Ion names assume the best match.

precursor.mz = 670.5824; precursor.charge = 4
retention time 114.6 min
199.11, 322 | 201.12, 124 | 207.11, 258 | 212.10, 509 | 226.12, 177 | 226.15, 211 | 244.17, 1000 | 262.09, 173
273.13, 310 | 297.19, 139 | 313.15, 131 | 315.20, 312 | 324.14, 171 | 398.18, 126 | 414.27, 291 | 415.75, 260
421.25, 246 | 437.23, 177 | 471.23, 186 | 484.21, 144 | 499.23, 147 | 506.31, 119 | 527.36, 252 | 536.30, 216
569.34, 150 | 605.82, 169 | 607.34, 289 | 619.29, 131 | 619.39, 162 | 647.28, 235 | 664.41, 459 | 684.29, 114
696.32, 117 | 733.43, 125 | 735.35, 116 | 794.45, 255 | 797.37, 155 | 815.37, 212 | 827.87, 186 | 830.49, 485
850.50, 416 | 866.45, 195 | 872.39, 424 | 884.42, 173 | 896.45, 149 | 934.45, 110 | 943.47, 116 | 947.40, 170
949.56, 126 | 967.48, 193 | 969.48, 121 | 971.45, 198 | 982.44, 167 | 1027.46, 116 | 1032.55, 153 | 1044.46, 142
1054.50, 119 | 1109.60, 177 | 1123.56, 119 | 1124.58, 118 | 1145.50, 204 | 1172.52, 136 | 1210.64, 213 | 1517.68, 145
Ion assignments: 199.11 b2, 226.12 internal PAG, 226.15 y2-H2O, 244.17 y2, 297.19 y3-H2O, 313.15 b3, 315.20 y3, 398.18 internal PNW, 414.27 y4, 421.25 internal HIVA, 437.23 internal WHI, 471.23 a4, 484.21 internal PDRD, 499.23 b4, 527.36 y5, 536.30 internal VWHI, 605.82 y10 2+, 647.28 internal PDRDY, 664.41 y6, 735.35 b13 2+, 850.50 y7, 949.56 y8, 982.44 b8, 1109.60 y9, 1145.50 b9, 1210.64 y10
Possible sequences:
- TPNWPDRDYPAGVTC(cam)VWHIVAPK | firm
Mods: carbamidomethylation on C15
Formula: C123H179N33O33S
Calculated monoisotopic mass: 2678.3064 Da
Error: -2.2 ppm
Intensity explained: 47%
Backbone bonds with an ion: 14 of 22
Order not shown by the fragments: T1-P2, P5-D8, P10-V13, P22-K23

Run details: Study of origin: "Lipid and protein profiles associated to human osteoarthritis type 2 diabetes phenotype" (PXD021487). Organism of origin: Homo sapiens. Conditions of this sample: material: cartilage tissue; clinical group: osteoarthritis; extract: tryptic peptide digest. The protein sample was treated with trypsin for digestion. The measurements used Q Exactive as the mass spectrometer and HCD for fragmentation.